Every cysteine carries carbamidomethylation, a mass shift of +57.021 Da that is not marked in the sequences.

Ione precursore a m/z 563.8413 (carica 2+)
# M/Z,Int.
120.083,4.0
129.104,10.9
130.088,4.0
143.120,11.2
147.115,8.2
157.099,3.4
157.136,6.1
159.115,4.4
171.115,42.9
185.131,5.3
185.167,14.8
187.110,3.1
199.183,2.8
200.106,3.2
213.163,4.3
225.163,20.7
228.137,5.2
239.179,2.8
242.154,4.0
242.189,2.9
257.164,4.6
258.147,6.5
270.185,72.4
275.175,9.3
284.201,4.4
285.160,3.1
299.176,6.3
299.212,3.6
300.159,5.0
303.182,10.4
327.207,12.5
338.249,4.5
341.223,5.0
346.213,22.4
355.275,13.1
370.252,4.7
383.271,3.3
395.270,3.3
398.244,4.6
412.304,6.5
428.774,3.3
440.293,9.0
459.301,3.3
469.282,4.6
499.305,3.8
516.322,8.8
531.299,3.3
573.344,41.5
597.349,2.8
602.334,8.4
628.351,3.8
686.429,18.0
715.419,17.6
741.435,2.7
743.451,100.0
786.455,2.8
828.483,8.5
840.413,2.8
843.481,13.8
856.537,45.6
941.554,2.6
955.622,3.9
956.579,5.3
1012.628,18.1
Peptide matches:
- GIIGALAIDQR - very strong, 99%
Theoretical neutral mass: 1125.6506 Da | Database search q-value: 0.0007 | Precursor neutral mass: 1125.668 Da
Fragment assignments: 171.115 [b2] | 715.419 [y6] | 843.481 [y8] | 143.120 [a2] | 303.182 [y2] | 602.334 [y5] | 341.223 [b4] | 284.201 [b3] | 531.299 [y4] | 786.455 [y7]
Probably co-isolated: IGVIGLGGIAQK/2 at m/z 563.36, with 147.115 [y1] | 270.185 [b3] | 275.175 [y2] | 346.213 [y3] | 383.271 [b4] | 440.293 [b5] | 459.301 [y4] | 516.322 [y5] | 573.344 [y6] | 686.429 [y7] | 743.451 [y8] | 856.537 [y9] | 1012.628 [y11]

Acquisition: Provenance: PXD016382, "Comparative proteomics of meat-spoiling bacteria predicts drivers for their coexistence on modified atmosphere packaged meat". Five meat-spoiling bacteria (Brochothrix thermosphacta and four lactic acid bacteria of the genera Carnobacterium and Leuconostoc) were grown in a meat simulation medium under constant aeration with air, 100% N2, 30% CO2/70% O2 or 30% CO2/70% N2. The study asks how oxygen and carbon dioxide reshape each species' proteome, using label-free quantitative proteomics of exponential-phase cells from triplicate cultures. Recorded for this sample: material: bacterial cells; medium: meat simulation medium; time: exponential growth phase. Digestion protease: trypsin. The spectra come from Q Exactive HF-X, and fragmentation was by HCD.